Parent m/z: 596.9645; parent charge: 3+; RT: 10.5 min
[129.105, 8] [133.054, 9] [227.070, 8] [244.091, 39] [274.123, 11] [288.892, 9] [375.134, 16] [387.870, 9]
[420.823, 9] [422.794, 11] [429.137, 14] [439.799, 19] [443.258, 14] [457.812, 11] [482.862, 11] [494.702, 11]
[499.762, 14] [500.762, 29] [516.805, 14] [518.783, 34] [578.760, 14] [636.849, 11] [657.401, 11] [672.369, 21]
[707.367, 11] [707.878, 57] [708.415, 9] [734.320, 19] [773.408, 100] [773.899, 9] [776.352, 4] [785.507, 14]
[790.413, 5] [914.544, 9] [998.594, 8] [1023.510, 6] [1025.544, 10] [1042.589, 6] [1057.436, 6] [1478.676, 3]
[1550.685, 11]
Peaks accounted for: b2-NH3 227.070; b2 244.091; internal-MAA 274.123; b3 375.134; b4-NH3 429.137; y11^2+ 636.849; y6 657.401; y12^2+ 672.369; y13^2+ 707.878; y14^2+ 773.408; y7 785.507; y8 914.544; y9-NH3 1025.544; y9 1042.589
Likeliest peptide: DQMAATEQEKTPLQAK
Confidence in the match: 90%
PTMs: none | Formula: C74H125N21O28S | Cleavages seen: 8 of 15 | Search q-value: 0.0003

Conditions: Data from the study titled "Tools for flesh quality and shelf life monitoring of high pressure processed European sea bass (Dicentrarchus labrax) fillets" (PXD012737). The biological source of the sample is Dicentrarchus labrax. Experimental condition: run type: pooled QC. Protease for the digest: trypsin. Tandem mass spectra were obtained on TripleTOF 5600.